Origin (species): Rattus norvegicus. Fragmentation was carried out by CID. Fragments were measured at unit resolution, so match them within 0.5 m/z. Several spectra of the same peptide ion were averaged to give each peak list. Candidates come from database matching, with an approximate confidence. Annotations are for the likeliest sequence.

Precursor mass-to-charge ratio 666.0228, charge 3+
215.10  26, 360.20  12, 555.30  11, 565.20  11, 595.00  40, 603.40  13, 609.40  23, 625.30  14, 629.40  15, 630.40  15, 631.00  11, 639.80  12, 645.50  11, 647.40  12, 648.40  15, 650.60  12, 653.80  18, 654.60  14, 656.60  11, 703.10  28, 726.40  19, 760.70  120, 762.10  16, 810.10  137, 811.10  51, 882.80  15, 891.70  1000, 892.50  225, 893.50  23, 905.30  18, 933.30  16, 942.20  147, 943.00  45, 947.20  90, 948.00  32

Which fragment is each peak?
y11^2+ (703.10); y12^2+ (760.70); y13^2+ (810.10); y14^2+ (891.70); y14^3+ (595.00); y15^2+ (942.20); b2 (215.10)

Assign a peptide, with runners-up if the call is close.
* ITYVDFLVYDVLDKHR (high, 99%)